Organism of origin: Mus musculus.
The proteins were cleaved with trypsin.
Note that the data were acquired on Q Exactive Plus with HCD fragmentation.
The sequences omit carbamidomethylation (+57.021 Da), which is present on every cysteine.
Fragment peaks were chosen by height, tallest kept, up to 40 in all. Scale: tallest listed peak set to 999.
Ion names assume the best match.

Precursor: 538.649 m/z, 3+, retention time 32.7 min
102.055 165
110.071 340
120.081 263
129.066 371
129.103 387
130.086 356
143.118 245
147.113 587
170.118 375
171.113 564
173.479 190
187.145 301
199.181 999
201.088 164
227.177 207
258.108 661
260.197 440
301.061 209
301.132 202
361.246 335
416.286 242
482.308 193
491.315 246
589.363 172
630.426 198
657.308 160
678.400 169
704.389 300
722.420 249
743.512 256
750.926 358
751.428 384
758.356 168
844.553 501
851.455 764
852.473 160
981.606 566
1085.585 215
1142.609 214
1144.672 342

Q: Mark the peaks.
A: 147.113 (y1 +K), 260.197 (y2 +I), 416.286 (y4 +GV), 630.426 (y5 +K[hydroxyisobutyryl]), 743.512 (y6 +L), 844.553 (y7 +T), 981.606 (y8 +H), 491.315 (y8^2+), 1144.672 (y9 +Y), 722.420 (y12^2+ +AEV), 750.926 (y13^2+ +G), 171.113 (b2 +LG), 129.103 (y1-18), 130.086 (y1-17), 482.308 (y8-18^2+), 143.118 (a2), 129.066 (int. GA), 201.088 (int. AE), 258.108 (int. GAE), 301.132 (int. YH), 102.055 (immonium E), 110.071 (immonium H), 751.428 (y13^2+ M+1)

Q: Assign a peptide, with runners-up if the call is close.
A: LGAEVYHTLK[hydroxyisobutyryl]GVIK (90%)

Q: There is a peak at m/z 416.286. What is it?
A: You are looking at y4 at m/z 416.286, which corresponds to the last 4 residues (GVIK), charge 1+.